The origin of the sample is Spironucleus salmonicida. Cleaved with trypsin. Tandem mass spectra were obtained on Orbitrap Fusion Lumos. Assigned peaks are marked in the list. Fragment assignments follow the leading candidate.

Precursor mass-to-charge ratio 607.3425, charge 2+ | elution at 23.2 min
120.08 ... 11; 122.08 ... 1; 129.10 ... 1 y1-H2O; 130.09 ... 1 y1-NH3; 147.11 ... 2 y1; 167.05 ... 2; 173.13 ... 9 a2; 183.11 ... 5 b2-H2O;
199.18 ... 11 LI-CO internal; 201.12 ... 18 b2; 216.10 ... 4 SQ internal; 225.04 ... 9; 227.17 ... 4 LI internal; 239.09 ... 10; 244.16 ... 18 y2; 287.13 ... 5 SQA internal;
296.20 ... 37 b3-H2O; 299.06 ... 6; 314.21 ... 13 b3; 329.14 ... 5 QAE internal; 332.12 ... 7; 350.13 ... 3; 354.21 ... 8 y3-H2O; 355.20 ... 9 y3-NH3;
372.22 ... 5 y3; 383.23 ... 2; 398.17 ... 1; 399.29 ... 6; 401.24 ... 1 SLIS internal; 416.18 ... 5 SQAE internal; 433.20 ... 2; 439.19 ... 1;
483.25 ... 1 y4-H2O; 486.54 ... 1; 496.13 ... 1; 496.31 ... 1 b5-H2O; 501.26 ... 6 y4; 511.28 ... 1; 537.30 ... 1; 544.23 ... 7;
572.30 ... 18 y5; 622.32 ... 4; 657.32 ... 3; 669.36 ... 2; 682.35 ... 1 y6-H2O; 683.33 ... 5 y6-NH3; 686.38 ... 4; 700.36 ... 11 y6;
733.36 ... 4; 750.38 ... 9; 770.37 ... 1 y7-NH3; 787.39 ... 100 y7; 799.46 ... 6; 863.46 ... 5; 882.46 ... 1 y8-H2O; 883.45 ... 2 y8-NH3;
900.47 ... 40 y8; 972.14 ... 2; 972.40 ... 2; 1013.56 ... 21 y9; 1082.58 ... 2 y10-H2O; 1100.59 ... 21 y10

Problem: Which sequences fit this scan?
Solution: ISLISQAEQPK
Estimated probability: 0.99
Another precursor seems to contribute: DSFIQNM[Oxidation]TLK (2+), giving 350.13 b3 | 622.32 y5 | 750.38 y6 | 863.46 y7